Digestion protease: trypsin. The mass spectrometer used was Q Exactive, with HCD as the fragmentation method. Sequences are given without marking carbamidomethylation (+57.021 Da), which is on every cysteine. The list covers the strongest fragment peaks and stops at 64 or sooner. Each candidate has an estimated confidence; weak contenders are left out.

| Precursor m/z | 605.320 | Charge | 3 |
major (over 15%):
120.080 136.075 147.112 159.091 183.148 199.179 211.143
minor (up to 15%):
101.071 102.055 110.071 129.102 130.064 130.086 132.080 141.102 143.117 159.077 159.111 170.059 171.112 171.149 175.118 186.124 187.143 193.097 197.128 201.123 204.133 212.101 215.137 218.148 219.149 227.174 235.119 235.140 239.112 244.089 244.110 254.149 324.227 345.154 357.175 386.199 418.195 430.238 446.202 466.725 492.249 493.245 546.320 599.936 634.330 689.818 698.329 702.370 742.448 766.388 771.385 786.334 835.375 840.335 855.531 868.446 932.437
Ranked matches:
  PIIITGWTPHWM[+15.9949]FAK, probability 85%
  PIIITGWTPHW[+15.9949]MFAK, probability 10%
Too few site-determining ions to place the modification firmly.
PTMs: oxidation on M12; Formula: C89H128N20O19S; Calculated mass: 1812.9385 Da; Cleavages seen: 7 of 14; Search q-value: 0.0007; Residues whose order the peaks leave open: P1-I2, I4-T8, W11-F13
Matched peaks (first sequence):
147.112  y1
218.148  y2
698.329  y5
418.195  y6^2+
932.437  y7
466.725  y7^2+
211.143  b2
324.227  b3
129.102  y1-H2O
130.086  y1-NH3
201.123  y2-NH3
634.330  y5-CH4SO
771.385  y6-CH4SO
386.199  y6-CH4SO^2+
868.446  y7-CH4SO
183.148  a2
159.077  int. TG
187.143  int. IT-CO
197.128  int. IT-H2O
199.179  int. II-CO
215.137  int. IT
227.174  int. II
235.119  int. PH
345.154  int. TGW
446.202  int. TGWT
786.334  int. PHWM[+15.9949]FA
110.071  H immonium
120.080  F immonium
159.091  W immonium